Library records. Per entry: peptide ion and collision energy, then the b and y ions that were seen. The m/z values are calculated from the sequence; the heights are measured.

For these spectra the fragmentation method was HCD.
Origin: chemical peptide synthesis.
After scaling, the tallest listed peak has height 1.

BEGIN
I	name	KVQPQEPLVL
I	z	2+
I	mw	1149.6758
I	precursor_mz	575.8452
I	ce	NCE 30
  peak 132.102 0.13 <y(1)+>
  peak 228.171 0.02 <b(2)+>
  peak 231.170 0.28 <y(2)+>
  peak 355.695 0.10 <b(6)++>
  peak 356.229 0.33 <b(3)+>
  peak 404.222 0.21 <b(7)++>
  peak 441.307 0.11 <y(4)+>
  peak 460.764 0.07 <b(8)++>
  peak 510.298 0.03 <b(9)++>
  peak 570.350 0.01 <y(5)+>
  peak 581.341 0.04 <b(5)+>
  peak 710.383 0.50 <b(6)+>
  peak 795.461 0.09 <y(7)+>
  peak 807.436 0.04 <b(7)+>
  peak 920.520 1.00 <b(8)+>
  peak 1019.588 0.15 <b(9)+>
END

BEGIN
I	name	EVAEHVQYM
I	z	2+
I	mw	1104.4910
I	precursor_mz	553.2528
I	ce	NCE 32
  peak 150.058 1.00 <y(1)+>
  peak 229.118 0.29 <b(2)+>
  peak 300.155 0.02 <b(3)+>
  peak 313.122 0.64 <y(2)+>
  peak 429.198 0.02 <b(4)+>
  peak 441.180 0.03 <y(3)+>
  peak 566.257 0.39 <b(5)+>
  peak 665.325 0.41 <b(6)+>
  peak 677.308 0.09 <y(5)+>
  peak 793.384 0.41 <b(7)+>
  peak 806.350 0.02 <y(6)+>
  peak 877.387 0.42 <y(7)+>
  peak 956.447 0.09 <b(8)+>
END

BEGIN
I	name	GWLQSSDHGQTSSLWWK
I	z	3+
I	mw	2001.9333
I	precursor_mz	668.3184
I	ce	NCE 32
  peak 147.113 0.13 <y(1)+>
  peak 244.108 1.00 <b(2)+>
  peak 333.192 0.33 <y(2)+>
  peak 357.192 0.08 <b(3)+>
  peak 519.271 0.13 <y(3)+>
  peak 615.307 0.08 <y(10)++>
  peak 632.355 0.02 <y(4)+>
  peak 672.820 0.02 <y(11)++>
  peak 716.336 0.05 <y(12)++>
  peak 719.388 0.03 <y(5)+>
  peak 759.852 0.26 <y(13)++>
  peak 823.882 0.10 <y(14)++>
  peak 880.424 0.24 <y(15)++>
  peak 907.467 0.05 <y(7)+>
  peak 1035.526 0.02 <y(8)+>
  peak 1092.547 0.08 <y(9)+>
  peak 1229.606 0.03 <y(10)+>
  peak 1518.697 0.01 <y(13)+>
END

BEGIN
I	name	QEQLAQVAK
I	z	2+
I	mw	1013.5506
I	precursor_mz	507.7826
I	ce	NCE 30
  peak 147.113 0.46 <y(1)+>
  peak 218.150 0.45 <y(2)+>
  peak 258.108 0.26 <b(2)+>
  peak 317.218 0.33 <y(3)+>
  peak 379.232 0.02 <y(7)++>
  peak 386.167 0.07 <b(3)+>
  peak 445.277 0.29 <y(4)+>
  peak 516.314 1.00 <y(5)+>
  peak 570.288 0.04 <b(5)+>
  peak 629.398 0.63 <y(6)+>
  peak 698.347 0.06 <b(6)+>
  peak 757.457 0.39 <y(7)+>
  peak 797.415 0.02 <b(7)+>
  peak 886.499 0.12 <y(8)+>
END

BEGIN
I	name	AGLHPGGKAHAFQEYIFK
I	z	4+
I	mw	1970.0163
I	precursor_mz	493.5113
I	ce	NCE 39
  peak 129.066 0.12 <b(2)+>
  peak 147.113 0.62 <y(1)+>
  peak 204.136 0.02 <y(3)++>
  peak 240.138 0.01 <b(8)+++>
  peak 242.150 0.02 <b(3)+>
  peak 294.181 1.00 <y(2)+>
  peak 379.209 0.30 <b(4)+>
  peak 407.265 0.22 <y(3)+>
  peak 463.751 0.08 <b(10)++>
  peak 499.270 0.06 <b(11)++>
  peak 531.612 0.01 <y(14)+++>
  peak 570.329 0.16 <y(4)+>
  peak 572.804 0.07 <b(12)++>
  peak 577.298 0.02 <y(15)+++>
  peak 591.801 0.03 <y(9)++>
  peak 627.319 0.02 <y(10)++>
  peak 636.833 0.05 <b(13)++>
  peak 691.367 0.01 <y(11)++>
  peak 699.371 0.10 <y(5)+>
  peak 701.355 0.08 <b(14)++>
  peak 719.878 0.02 <y(12)++>
  peak 748.388 0.10 <y(13)++>
  peak 782.886 0.01 <b(15)++>
  peak 796.915 0.19 <y(14)++>
  peak 827.430 0.07 <y(6)+>
  peak 974.498 0.08 <y(7)+>
  peak 1045.535 0.10 <y(8)+>
  peak 1144.601 0.02 <b(12)+>
  peak 1182.594 0.07 <y(9)+>
  peak 1253.631 0.04 <y(10)+>
  peak 1272.660 0.02 <b(13)+>
END

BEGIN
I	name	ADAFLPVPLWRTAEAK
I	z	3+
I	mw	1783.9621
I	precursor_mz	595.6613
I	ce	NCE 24
  peak 187.071 0.05 <b(2)+>
  peak 218.150 0.02 <y(2)+>
  peak 258.108 0.09 <b(3)+>
  peak 405.177 0.08 <b(4)+>
  peak 518.261 0.08 <b(5)+>
  peak 536.301 0.13 <y(9)++>
  peak 585.835 0.01 <y(10)++>
  peak 634.362 1.00 <y(11)++>
  peak 690.904 0.31 <y(12)++>
  peak 764.438 0.14 <y(13)++>
  peak 799.956 0.10 <y(14)++>
  peak 857.470 0.02 <y(15)++>
  peak 1071.595 0.03 <y(9)+>
END

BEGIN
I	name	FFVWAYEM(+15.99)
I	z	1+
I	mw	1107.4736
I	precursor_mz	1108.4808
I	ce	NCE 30
  peak 166.053 0.59 <y(1)+>
  peak 295.096 0.32 <y(2)+>
  peak 295.144 1.00 <b(2)+>
  peak 394.213 0.60 <b(3)+>
  peak 458.159 0.41 <y(3)+>
  peak 580.292 0.32 <b(4)+>
  peak 651.329 0.50 <b(5)+>
END

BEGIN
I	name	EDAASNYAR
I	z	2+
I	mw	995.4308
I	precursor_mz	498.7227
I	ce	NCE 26
  peak 175.119 0.06 <y(1)+>
  peak 245.077 0.16 <b(2)+>
  peak 246.156 0.12 <y(2)+>
  peak 305.651 0.02 <y(5)++>
  peak 316.114 0.10 <b(3)+>
  peak 376.688 0.02 <y(7)++>
  peak 387.151 0.02 <b(4)+>
  peak 409.219 0.16 <y(3)+>
  peak 523.262 0.29 <y(4)+>
  peak 610.294 1.00 <y(5)+>
  peak 681.331 0.38 <y(6)+>
  peak 752.369 0.30 <y(7)+>
  peak 867.396 0.05 <y(8)+>
END

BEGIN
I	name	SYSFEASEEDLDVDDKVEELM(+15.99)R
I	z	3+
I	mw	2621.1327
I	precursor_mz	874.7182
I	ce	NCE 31
  peak 175.119 0.16 <y(1)+>
  peak 251.103 1.00 <b(2)+>
  peak 322.154 0.06 <y(2)+>
  peak 338.135 0.47 <b(3)+>
  peak 435.238 0.14 <y(3)+>
  peak 518.261 0.07 <y(8)++>
  peak 564.281 0.18 <y(4)+>
  peak 575.774 0.10 <y(9)++>
  peak 625.308 0.08 <y(10)++>
  peak 682.822 0.12 <y(11)++>
  peak 693.324 0.41 <y(5)+>
  peak 739.364 0.29 <y(12)++>
  peak 792.392 0.25 <y(6)+>
  peak 796.877 0.20 <y(13)++>
  peak 861.399 0.27 <y(14)++>
  peak 920.487 0.18 <y(7)+>
  peak 925.920 0.16 <y(15)++>
  peak 969.436 0.62 <y(16)++>
  peak 1004.954 0.65 <y(17)++>
  peak 1035.514 0.26 <y(8)+>
  peak 1069.476 0.34 <y(18)++>
  peak 1143.010 0.09 <y(19)++>
  peak 1150.541 0.37 <y(9)+>
  peak 1186.526 0.35 <y(20)++>
  peak 1249.609 0.27 <y(10)+>
  peak 1364.636 0.25 <y(11)+>
  peak 1477.720 0.12 <y(12)+>
  peak 1592.747 0.10 <y(13)+>
END

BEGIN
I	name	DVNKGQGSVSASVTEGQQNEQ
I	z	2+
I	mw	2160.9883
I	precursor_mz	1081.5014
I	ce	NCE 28
  peak 147.076 0.57 <y(1)+>
  peak 276.119 0.20 <y(2)+>
  peak 329.146 0.15 <b(3)+>
  peak 390.162 0.61 <y(3)+>
  peak 457.241 0.19 <b(4)+>
  peak 514.262 0.17 <b(5)+>
  peak 518.221 0.61 <y(4)+>
  peak 642.321 0.74 <b(6)+>
  peak 646.279 0.22 <y(5)+>
  peak 699.342 0.16 <b(7)+>
  peak 703.301 0.63 <y(6)+>
  peak 730.355 0.08 <b(15)++>
  peak 786.374 0.16 <b(8)+>
  peak 832.343 0.35 <y(7)+>
  peak 885.442 0.74 <b(9)+>
  peak 886.924 0.16 <b(18)++>
  peak 933.391 1.00 <y(8)+>
  peak 943.946 0.12 <b(19)++>
  peak 972.474 0.34 <b(10)+>
  peak 974.454 0.16 <y(19)++>
  peak 1008.467 0.47 <b(20)++>
  peak 1032.459 0.20 <y(9)+>
  peak 1043.512 0.53 <b(11)+>
  peak 1119.491 0.29 <y(10)+>
  peak 1130.544 0.36 <b(12)+>
  peak 1190.528 0.13 <y(11)+>
  peak 1229.612 0.62 <b(13)+>
  peak 1277.560 0.20 <y(12)+>
  peak 1330.660 0.24 <b(14)+>
  peak 1459.702 0.16 <b(15)+>
END

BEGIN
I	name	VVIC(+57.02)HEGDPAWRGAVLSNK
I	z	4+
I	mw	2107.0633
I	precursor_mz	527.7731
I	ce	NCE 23
  peak 199.144 0.16 <b(2)+>
  peak 400.228 0.02 <y(11)+++>
  peak 455.708 0.02 <b(8)++>
  peak 546.278 0.03 <y(15)+++>
  peak 599.621 0.09 <y(16)+++>
  peak 599.838 0.23 <y(11)++>
  peak 637.316 1.00 <y(17)+++>
  peak 670.339 0.22 <y(18)+++>
  peak 685.862 0.02 <y(13)++>
  peak 750.384 0.01 <y(14)++>
  peak 818.913 0.02 <y(15)++>
END

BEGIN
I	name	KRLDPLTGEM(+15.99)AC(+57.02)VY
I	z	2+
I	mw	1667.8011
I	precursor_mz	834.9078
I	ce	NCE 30
  peak 182.081 0.10 <y(1)+>
  peak 281.150 0.16 <y(2)+>
  peak 285.203 0.05 <b(2)+>
  peak 398.287 0.03 <b(3)+>
  peak 441.180 0.11 <y(3)+>
  peak 505.785 0.12 <b(9)++>
  peak 512.217 0.01 <y(4)+>
  peak 513.314 1.00 <b(4)+>
  peak 579.303 0.34 <b(10)++>
  peak 610.367 0.02 <b(5)+>
  peak 614.821 0.35 <b(11)++>
  peak 694.837 0.67 <b(12)++>
  peak 723.451 0.23 <b(6)+>
  peak 744.371 0.53 <b(13)++>
  peak 824.499 0.16 <b(7)+>
  peak 845.317 0.01 <y(7)+>
  peak 881.520 0.06 <b(8)+>
  peak 946.365 0.02 <y(8)+>
  peak 1010.563 0.17 <b(9)+>
  peak 1156.501 0.09 <y(10)+>
  peak 1157.598 0.08 <b(10)+>
  peak 1228.635 0.11 <b(11)+>
  peak 1388.666 0.01 <b(12)+>
END

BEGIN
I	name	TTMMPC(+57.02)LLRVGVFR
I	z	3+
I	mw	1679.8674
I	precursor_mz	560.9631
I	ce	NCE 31
  peak 203.103 0.16 <b(2)+>
  peak 334.143 0.05 <b(3)+>
  peak 480.311 0.02 <y(8)++>
  peak 560.326 0.03 <y(9)++>
  peak 608.853 1.00 <y(10)++>
  peak 674.373 0.44 <y(11)++>
  peak 739.893 0.89 <y(12)++>
  peak 790.417 0.09 <y(13)++>
END

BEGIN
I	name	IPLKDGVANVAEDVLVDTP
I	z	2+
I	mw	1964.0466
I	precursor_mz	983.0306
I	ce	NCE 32
  peak 116.071 0.16 <y(1)+>
  peak 211.144 0.07 <b(2)+>
  peak 217.118 0.17 <y(2)+>
  peak 324.228 0.06 <b(3)+>
  peak 452.323 0.08 <b(4)+>
  peak 504.298 0.09 <b(10)++>
  peak 539.816 0.05 <b(11)++>
  peak 567.350 0.07 <b(5)+>
  peak 604.338 0.05 <b(12)++>
  peak 661.851 1.00 <b(13)++>
  peak 711.385 0.33 <b(14)++>
  peak 723.440 0.05 <b(7)+>
  peak 767.927 0.07 <b(15)++>
  peak 794.477 0.07 <b(8)+>
  peak 874.975 0.05 <b(17)++>
  peak 908.520 0.11 <b(9)+>
  peak 1007.588 0.15 <b(10)+>
  peak 1078.625 0.08 <b(11)+>
  peak 1207.668 0.08 <b(12)+>
  peak 1322.695 0.18 <b(13)+>
  peak 1421.763 0.16 <b(14)+>
  peak 1534.848 0.07 <b(15)+>
  peak 1633.916 0.04 <b(16)+>
END